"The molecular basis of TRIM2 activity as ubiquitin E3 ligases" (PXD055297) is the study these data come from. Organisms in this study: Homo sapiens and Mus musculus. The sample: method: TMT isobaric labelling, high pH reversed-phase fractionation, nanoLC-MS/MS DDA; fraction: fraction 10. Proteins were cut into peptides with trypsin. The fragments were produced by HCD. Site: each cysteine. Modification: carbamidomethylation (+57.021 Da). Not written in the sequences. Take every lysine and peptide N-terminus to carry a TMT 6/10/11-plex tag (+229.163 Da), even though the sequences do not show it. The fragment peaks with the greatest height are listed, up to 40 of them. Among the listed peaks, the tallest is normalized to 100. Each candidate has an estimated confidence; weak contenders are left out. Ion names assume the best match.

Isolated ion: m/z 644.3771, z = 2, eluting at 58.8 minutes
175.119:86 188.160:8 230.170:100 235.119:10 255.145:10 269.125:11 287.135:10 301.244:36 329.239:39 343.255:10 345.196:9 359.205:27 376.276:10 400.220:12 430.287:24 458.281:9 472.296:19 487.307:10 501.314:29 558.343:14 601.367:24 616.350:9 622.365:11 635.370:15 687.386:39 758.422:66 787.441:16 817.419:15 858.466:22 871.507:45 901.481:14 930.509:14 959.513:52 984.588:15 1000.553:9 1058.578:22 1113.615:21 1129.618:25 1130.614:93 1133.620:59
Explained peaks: y(1) 175.119 | intact tag 230.170 | y(2)-NH3 287.135 | a(1) 301.244 | b(1) 329.239 | y(3)-NH3 400.220 | b(2) 430.287 | b(3) 487.307 | b(4) 558.343 | y(5) 601.367 | p-H2O++ 635.370 | b(5) 687.386 | b(6) 758.422 | y(8) 858.466 | b(7) 871.507 | y(9) 959.513 | b(8) 984.588
Sequence: VTGAEALLER
Confidence: 99%
Modified residues: only the fixed ones | Molecular formula: C53[13C]4H99N14[15N]O18 | Monoisotopic mass: 1286.7397 Da | Precursor error: -0.0 ppm | Backbone bonds with an ion: 9 of 9 | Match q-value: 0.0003 | Peptide ends: one end was not made by the enzyme | Order taken from the database: none